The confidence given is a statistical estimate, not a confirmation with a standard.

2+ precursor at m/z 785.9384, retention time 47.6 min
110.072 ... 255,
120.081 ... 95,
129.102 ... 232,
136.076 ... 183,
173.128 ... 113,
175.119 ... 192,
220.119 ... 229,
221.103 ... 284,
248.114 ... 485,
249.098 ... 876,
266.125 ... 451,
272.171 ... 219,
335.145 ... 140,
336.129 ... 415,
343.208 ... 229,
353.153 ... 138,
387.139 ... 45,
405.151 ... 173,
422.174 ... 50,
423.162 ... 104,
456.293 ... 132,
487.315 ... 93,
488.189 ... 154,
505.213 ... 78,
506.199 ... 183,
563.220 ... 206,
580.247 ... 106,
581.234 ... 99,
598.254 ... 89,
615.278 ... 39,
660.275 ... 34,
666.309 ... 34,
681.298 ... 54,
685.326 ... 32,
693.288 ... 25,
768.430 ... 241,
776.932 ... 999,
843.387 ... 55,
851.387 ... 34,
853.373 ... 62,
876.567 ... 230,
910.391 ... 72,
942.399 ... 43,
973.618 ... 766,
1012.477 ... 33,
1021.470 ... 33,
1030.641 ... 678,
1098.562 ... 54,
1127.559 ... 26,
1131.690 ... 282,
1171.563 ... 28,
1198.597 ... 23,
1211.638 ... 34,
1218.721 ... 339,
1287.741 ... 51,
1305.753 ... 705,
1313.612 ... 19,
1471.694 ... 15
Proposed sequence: QHSSTGPPPLLLAPR
How sure: 99%
Formula: C70H115N21O20; Mass error: -0.3 ppm; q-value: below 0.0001; Protein: Transcriptional repressor p66 alpha (Gatad2a, Q8CHY6); Observed mass: 1569.862 Da; Order not fixed by the main ion series: Q1-H2, P8-L11
Assignments:
* 110.072 = imm. H
* 175.119 = y1
* 248.114 = b2-H2O
* 249.098 = b2-NH3
* 266.125 = b2
* 272.171 = y2
* 335.145 = b3-H2O
* 336.129 = b3-NH3
* 343.208 = y3
* 353.153 = b3
* 422.174 = b4-H2O
* 423.162 = b4-NH3
* 456.293 = y4
* 487.315 = y9(2+)
* 580.247 = b6-H2O
* 581.234 = b6-NH3
* 598.254 = b6
* 776.932 = prec-H2O(2+)
* 876.567 = y8
* 973.618 = y9
* 1030.641 = y10
* 1098.562 = b11-NH3
* 1131.690 = y11
* 1211.638 = b12-NH3
* 1218.721 = y12
* 1287.741 = y13-H2O
* 1305.753 = y13

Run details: Sample organism: Mus musculus. Experimental condition: material: nuclear extract; extract: GFP-trap immunoprecipitate. Protease used: trypsin. Acquired on Q Exactive HF-X with HCD.